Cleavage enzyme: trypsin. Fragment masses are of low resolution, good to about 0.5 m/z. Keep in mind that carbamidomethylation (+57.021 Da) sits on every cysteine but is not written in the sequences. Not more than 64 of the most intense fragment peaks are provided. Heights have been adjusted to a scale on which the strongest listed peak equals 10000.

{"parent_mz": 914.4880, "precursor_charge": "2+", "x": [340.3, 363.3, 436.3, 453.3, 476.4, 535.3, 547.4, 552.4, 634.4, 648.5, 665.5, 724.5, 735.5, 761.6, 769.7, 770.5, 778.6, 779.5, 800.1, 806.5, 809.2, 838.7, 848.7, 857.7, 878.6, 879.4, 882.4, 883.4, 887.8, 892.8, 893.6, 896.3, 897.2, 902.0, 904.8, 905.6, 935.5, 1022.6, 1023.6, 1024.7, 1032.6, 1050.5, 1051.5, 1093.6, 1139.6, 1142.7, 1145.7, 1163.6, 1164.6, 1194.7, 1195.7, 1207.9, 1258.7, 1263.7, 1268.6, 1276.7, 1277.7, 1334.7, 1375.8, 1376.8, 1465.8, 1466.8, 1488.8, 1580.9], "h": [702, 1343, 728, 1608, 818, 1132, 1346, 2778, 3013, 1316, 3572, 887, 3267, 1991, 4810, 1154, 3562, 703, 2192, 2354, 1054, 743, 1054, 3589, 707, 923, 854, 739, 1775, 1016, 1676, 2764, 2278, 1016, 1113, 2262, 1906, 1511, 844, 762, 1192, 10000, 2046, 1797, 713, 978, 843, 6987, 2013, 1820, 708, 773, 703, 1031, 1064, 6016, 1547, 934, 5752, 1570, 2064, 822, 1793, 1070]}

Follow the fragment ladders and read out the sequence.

The precursor is at m/z 914.4880, its charge is 2+, and its neutral mass is 1826.961 Da.

y series, reading in from the C-terminus, initial value water plus a proton (19.018):
y? 363.3: +344.3 = unidentified residues
y? 476.4: +113.1 = L/I
y? 547.4: +71.0 = A
y? 634.4: +87.0 = S
y? 735.5: +101.1 = T
y? 806.5: +71.0 = A
y? 935.5: +129.0 = E
y? 1050.5: +115.0 = D
y? 1163.6: +113.1 = L/I
y? 1276.7: +113.1 = L/I
y? 1375.8: +99.1 = V
y? 1488.8: +113.0 = L/I
Delta (MH+ - last y): 339.2 = unidentified residues

b ions read from the N-terminal end; the starting point is a proton (1.007):
b? 340.3: +339.3 = unidentified residues
b? 453.3: +113.0 = L/I
b? 552.4: +99.1 = V
b? 665.5: +113.1 = L/I
b? 778.6: +113.1 = L/I
b? 893.6: +115.0 = D
b? 1022.6: +129.0 = E
b? 1093.6: +71.0 = A
b? 1194.7: +101.1 = T
b? 1465.8: +271.1 = a gap that could be D + R
b? 1580.9: +115.1 = D
Interval from the last b ion to the full peptide (MH+ less H2O): 229.1 = a gap that could be D + N, or K/Q + T

These singly charged ions give only part of the sequence: <gap 339.3>LVLLDEATSALD<gap 229.1>. Leu and Ile weigh the same, so both are written L.

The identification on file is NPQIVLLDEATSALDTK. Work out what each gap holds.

339.3: NPQ, 339.154 by calculation
229.1: TK, 229.143 by calculation
The whole peptide comes to 1826.963 Da, against 1826.961 measured.

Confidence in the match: confident
Ions assigned: 340.3 -> b3, 363.3 -> y3, 436.3 -> b4-NH3, 453.3 -> b4, 476.4 -> y4, 535.3 -> b5-NH3, 547.4 -> y5, 552.4 -> b5, 634.4 -> y6, 648.5 -> b6-NH3, 665.5 -> b6, 735.5 -> y7, 761.6 -> b7-NH3, 778.6 -> b7, 779.5 -> b7 M+1, 806.5 -> y8, 809.2 -> y15++, 857.7 -> y16++, 893.6 -> b8, 905.6 -> prec-H2O++, 935.5 -> y9, 1022.6 -> b9, 1023.6 -> b9 M+1, 1032.6 -> y10-H2O, 1050.5 -> y10, 1051.5 -> y10 M+1, 1093.6 -> b10, 1145.7 -> y11-H2O, 1163.6 -> y11, 1164.6 -> y11 M+1, 1194.7 -> b11, 1195.7 -> b11 M+1, 1258.7 -> y12-H2O, 1263.7 -> b12-H2O, 1276.7 -> y12, 1277.7 -> y12 M+1, 1334.7 -> b13-H2O, 1375.8 -> y13, 1376.8 -> y13 M+1, 1465.8 -> b14, 1466.8 -> b14 M+1, 1488.8 -> y14, 1580.9 -> b15